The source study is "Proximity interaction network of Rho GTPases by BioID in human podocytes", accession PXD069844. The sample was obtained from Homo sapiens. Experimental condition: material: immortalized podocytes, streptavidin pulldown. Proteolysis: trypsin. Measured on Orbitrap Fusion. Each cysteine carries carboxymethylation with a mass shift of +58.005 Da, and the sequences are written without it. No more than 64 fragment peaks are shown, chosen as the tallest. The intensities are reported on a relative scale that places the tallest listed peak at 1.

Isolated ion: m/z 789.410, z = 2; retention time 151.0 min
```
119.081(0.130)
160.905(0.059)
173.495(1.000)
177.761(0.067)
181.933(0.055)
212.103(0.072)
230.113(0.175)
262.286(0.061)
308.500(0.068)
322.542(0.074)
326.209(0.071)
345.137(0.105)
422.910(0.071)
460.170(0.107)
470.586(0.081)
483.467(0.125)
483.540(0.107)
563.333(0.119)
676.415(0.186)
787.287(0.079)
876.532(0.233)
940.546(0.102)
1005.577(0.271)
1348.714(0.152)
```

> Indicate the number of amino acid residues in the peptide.
It has 13 residues.

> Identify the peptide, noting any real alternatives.
TQDDIETVLQLFR
Match confidence: firm, 99%
Runners-up: none

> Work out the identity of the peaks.
212.10 -> b2-H2O, 230.11 -> b2, 345.14 -> b3, 460.17 -> b4, 563.33 -> y4, 676.42 -> y5, 876.53 -> y7, 1005.58 -> y8, 1348.71 -> y11

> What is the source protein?
KN motif and ankyrin repeat domain-containing protein 2 (KANK2, Q63ZY3), residues 715 to 727.

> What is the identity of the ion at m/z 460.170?
The identity of the m/z 460.170 peak is b4: the first 4 residues (TQDD), charge 1+.

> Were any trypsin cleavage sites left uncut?
Missed cleavages: none.